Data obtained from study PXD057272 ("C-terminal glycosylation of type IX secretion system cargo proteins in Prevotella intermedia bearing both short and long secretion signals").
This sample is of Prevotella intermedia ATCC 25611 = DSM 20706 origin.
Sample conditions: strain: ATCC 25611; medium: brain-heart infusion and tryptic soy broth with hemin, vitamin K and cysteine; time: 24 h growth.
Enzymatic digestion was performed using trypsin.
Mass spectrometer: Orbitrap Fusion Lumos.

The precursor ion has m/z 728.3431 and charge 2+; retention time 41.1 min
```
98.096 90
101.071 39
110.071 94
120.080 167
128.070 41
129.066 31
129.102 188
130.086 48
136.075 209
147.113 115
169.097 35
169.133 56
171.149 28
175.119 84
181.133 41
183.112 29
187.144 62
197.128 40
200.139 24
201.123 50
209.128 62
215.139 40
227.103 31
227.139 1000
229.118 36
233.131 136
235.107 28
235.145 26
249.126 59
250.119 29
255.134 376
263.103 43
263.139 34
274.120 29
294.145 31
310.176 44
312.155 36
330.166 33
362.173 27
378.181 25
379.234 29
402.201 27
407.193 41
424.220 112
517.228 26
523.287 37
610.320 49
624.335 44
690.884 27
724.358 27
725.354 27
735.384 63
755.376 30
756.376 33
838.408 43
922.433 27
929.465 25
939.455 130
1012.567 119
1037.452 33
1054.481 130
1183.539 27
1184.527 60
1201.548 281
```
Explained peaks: 227.139 [a2]; 255.134 [b2]; 1201.548 [y10]; 136.075 [imm. Y]; 129.102 [y1-H2O]; 120.080 [imm. F]; 939.455 [y8]; 1054.481 [y9]; 147.113 [y1]; 424.220 [y3]; 1184.527 [y10-NH3]; 610.320 [y5]; 130.086 [y1-NH3]; 310.176 [y2]; 838.408 [y7]; 263.103 [internal FD]; 128.070 [a1]; 407.193 [y3-NH3]; 523.287 [y4]; 1037.452 [y9-NH3]; 235.107 [internal FD-CO]; 1183.539 [y10-H2O]; 362.173 [internal VFD]; 402.201 [b3]; 922.433 [y8-NH3]; 724.358 [y6]; 517.228 [b4]
Rank 1: [Delta:H(2)C(2)]-EVFDTNNSVNYK, probability 90%
Intensity explained: 66%; Bonds covered: 10 of 11; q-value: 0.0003